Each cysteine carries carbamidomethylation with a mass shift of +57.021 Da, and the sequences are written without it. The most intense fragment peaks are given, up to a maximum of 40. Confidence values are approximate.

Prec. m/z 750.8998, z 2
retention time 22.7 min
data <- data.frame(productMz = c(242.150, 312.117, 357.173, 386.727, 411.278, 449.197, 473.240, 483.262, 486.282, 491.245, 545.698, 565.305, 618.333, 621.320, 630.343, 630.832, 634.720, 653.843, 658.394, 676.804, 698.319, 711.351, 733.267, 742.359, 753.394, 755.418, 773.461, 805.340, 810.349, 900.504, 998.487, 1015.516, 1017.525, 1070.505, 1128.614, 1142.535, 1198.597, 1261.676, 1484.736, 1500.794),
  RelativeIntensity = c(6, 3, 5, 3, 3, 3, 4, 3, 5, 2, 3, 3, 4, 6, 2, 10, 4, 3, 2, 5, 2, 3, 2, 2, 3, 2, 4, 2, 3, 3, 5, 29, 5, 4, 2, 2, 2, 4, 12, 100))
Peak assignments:
658.39: y5
386.73: y6++ +N
900.50: y7 +Q
1015.52: y8 +D
1128.61: y9 +I
242.15: b3 +GAL
486.28: b5 +MI
1198.60: b11
755.42: y6-NH3
998.49: y8-NH3
621.32: y10-H2O++
711.35: b7-H2O
1500.79: parent
Top candidate: GALMIDQNQNIKR
Match probability: 99%
Modifications: none | Chemical formula: C62H109N21O20S | Theoretical neutral mass: 1499.7878 Da | Share of listed intensity explained: 62% | Backbone bonds with an ion: 7 of 12 | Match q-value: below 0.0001 | Protein match: Glucosylceramidase (SAMN05444388_101367, A0A1M5GEC4) | Position in protein: 371-383 | Protein's organism: Flavobacterium johnsoniae | Neutral mass: 1499.785 Da

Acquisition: In terms of species, the sample is from Flavobacterium johnsoniae. Digest: trypsin. The data come from timsTOF Pro.